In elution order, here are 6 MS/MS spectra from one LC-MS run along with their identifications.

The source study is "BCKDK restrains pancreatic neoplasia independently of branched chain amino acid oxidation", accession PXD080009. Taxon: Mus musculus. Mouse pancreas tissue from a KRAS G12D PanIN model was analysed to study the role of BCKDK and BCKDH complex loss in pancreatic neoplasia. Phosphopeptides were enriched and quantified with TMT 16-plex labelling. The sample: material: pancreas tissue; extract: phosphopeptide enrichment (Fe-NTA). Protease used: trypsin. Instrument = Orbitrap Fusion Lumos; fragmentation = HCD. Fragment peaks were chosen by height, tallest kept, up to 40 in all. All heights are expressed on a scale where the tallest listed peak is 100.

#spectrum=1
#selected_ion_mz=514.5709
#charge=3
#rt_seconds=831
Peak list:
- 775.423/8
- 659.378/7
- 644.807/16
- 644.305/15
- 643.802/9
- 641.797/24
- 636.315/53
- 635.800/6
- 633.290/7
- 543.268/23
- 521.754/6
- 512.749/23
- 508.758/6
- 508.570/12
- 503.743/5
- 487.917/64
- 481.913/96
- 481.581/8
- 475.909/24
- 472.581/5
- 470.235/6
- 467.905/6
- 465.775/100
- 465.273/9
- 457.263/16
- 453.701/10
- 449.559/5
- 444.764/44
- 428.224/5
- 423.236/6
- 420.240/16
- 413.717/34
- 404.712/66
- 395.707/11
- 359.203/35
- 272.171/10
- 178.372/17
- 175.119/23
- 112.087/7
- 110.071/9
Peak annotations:
ion	m/z
y1	175.119
y3	359.203
y7(2+)	453.701
b1	420.240
b3	636.315
b6(2+)	508.758
y4-98	428.224
y7-98(2+)	404.712
y9-98(2+)	512.749
b7-98(2+)	543.268
p-98(3+)	481.913
p-18(3+)	508.570
imm. H	110.071
imm. R-17	112.087
Sequence: [+304.2071]-DTDHSRS[+79.9663]PSR
Posterior probability: 95%
Modifications: a TMTpro tag on the N-terminus and phosphorylation on S7
Intensity explained: 45%
Backbone bonds with an ion: 5 of 9
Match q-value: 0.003
Neutral mass: 1540.691 Da

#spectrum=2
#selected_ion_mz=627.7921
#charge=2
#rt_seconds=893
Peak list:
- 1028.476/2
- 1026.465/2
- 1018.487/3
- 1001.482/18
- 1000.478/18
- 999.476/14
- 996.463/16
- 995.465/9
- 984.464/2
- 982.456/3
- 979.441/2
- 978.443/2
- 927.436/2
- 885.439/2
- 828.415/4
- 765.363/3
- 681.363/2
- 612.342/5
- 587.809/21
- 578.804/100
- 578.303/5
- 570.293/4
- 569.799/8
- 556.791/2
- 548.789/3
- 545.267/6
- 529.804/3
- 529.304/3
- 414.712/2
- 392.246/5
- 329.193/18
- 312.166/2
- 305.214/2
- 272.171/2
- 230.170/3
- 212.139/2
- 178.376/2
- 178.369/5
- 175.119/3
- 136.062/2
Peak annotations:
ion	m/z
y1	175.119
y2	272.171
y3	329.193
y5	545.267
b1	392.246
b2	529.304
y3-17	312.166
y7-98	765.363
b3-98	612.342
b5-98	828.415
b5-98(2+)	414.712
b6-98	885.439
p-98(2+)	578.804
whole tag	305.214
Sequence: [+304.2071]-SHT[+79.9663]SEGPR
Posterior probability: 98%
Modifications: a TMTpro tag on the N-terminus and phosphorylation on T3
Intensity explained: 50%
Backbone bonds with an ion: 6 of 7
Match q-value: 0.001
Neutral mass: 1253.570 Da

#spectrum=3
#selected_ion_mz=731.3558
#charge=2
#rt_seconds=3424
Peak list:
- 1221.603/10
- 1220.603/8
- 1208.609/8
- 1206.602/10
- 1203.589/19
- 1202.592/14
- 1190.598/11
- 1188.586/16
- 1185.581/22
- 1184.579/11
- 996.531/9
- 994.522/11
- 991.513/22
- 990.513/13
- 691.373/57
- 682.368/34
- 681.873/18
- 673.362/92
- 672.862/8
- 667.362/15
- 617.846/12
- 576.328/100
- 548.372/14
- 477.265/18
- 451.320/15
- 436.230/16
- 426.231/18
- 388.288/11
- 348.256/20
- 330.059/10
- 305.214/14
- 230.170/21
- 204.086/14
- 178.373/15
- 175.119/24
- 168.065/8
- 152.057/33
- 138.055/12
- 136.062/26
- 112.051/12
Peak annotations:
ion	m/z
y1	175.119
y3	436.230
y7(2+)	576.328
y8-98(2+)	617.846
p-98(2+)	682.368
whole tag	305.214
Sequence: [+42.0106]-ST[+79.9663]PGK[+304.2071]ENFR
Posterior probability: 95%
Modifications: acetylation on the N-terminus, phosphorylation on T2 and a TMTpro tag on K5
Intensity explained: 24%
Backbone bonds with an ion: 3 of 8
Neutral mass: 1460.697 Da

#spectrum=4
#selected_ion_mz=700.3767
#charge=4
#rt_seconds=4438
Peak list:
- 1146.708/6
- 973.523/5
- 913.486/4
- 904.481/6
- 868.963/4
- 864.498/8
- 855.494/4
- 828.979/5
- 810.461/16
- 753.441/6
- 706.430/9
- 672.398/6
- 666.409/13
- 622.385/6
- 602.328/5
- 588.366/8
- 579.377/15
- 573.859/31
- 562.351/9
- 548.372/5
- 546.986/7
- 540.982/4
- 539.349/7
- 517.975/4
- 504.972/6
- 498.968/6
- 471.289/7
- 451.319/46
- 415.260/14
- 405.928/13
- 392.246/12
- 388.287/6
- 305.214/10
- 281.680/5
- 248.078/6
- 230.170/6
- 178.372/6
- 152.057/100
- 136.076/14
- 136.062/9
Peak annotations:
ion	m/z
y1	451.319
y2	579.377
y3	666.409
y4	753.441
y5	810.461
y6	973.523
b1	392.246
b3	588.366
b5(2+)	539.349
b13(2+)	913.486
y2-17	562.351
y2-17(2+)	281.680
b2-18	471.289
b6-98	1146.708
b6-98(2+)	573.859
b7-98(2+)	622.385
b9-98(2+)	706.430
b12-98(2+)	828.979
b12-18(2+)	868.963
b13-98(2+)	864.498
b13-18(2+)	904.481
imm. Y	136.076
whole tag	305.214
Sequence: [+304.2071]-SPVGK[+304.2071]S[+79.9663]PPATGSAYGSSQK[+304.2071]
Posterior probability: 99%
Modifications: a TMTpro tag on the N-terminus, a TMTpro tag on K5, phosphorylation on S6 and a TMTpro tag on K19
Intensity explained: 55%
Backbone bonds with an ion: 9 of 18
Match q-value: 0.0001
Neutral mass: 2797.478 Da

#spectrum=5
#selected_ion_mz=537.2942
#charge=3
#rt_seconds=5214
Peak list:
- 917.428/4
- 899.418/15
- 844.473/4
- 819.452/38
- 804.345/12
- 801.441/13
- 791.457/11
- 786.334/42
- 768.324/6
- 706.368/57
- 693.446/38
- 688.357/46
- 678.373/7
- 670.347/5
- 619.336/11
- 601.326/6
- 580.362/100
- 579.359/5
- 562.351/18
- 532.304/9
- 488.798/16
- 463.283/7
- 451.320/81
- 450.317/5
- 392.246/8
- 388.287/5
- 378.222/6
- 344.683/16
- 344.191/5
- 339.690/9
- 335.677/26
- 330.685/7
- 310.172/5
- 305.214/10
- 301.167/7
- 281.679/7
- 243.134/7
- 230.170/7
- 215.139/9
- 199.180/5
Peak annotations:
ion	m/z
y1	451.320
y2	580.362
y3	693.446
b1	392.246
b2	463.283
b5	804.345
b6	917.428
y2-18	562.351
y2-18(2+)	281.679
b3-98	532.304
b4-98	619.336
b5-98	706.368
b5-18	786.334
b6-98	819.452
b6-18	899.418
int. LE-28	215.139
int. LE	243.134
whole tag	305.214
Sequence: [+304.2071]-SAS[+79.9663]SSLLEK[+304.2071]
Posterior probability: 90%
Alternatives: [+304.2071]-SASS[+79.9663]SLLEK[+304.2071] - 5%
The doubt is over which residue is modified.
Modifications: a TMTpro tag on the N-terminus, phosphorylation on S3 and a TMTpro tag on K9
Intensity explained: 68%
Backbone bonds with an ion: 6 of 8
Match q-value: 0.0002
Neutral mass: 1608.861 Da

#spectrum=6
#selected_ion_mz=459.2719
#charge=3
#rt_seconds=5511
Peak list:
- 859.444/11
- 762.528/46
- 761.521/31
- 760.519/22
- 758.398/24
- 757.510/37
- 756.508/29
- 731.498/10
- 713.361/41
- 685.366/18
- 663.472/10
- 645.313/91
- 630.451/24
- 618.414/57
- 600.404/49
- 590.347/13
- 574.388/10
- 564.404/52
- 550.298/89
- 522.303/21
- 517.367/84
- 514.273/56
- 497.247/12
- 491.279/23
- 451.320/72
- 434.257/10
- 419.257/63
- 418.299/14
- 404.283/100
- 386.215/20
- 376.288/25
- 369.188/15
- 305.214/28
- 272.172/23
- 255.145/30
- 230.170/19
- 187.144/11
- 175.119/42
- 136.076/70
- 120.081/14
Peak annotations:
ion	m/z
y1	175.119
y2	272.172
y3	386.215
y4	514.273
y5	645.313
y6	758.398
y7	859.444
b1	404.283
b2	517.367
b3	618.414
b4	731.498
y2-17	255.145
y3-17	369.188
y4-17	497.247
b3-18	600.404
a1	376.288
whole tag	305.214
Sequence: [+304.2071]-VITIMQNPR
Posterior probability: 99%
Modifications: a TMTpro tag on the N-terminus
Intensity explained: 48%
Backbone bonds with an ion: 8 of 8
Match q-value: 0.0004
Neutral mass: 1374.794 Da